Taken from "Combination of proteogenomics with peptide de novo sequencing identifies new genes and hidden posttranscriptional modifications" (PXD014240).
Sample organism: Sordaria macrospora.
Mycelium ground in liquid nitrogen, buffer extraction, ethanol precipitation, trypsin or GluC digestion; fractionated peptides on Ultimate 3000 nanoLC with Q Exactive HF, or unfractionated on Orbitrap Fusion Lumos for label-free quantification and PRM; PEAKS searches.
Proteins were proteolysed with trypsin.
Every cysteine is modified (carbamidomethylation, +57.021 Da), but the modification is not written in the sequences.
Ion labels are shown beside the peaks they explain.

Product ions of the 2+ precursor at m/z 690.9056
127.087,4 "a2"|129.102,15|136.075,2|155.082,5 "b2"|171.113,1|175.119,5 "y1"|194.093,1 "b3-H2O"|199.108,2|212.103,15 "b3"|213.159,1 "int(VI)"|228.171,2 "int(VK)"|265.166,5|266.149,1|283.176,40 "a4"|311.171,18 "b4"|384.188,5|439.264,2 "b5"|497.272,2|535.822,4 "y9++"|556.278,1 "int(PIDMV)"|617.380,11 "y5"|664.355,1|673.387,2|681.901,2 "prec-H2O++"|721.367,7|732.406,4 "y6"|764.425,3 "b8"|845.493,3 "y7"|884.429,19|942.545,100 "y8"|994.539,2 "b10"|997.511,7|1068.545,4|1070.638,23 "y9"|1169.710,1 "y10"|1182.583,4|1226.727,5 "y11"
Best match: GPGVKPIDMVIVR
Certainty: 99%
Other candidates: none in contention
Protein match: homoisocitrate dehydrogenase (SMACR_00496, A0A8S9A0K1) | Protein's organism: Sordaria macrospora
Probable co-eluting peptide: TPNAIYGGLMSTR, 2+, precursor 690.85. Ions: b2 199.108, b4 384.188, b5 497.272, y7 721.367, y8 884.429, y9 997.511, y10 1068.545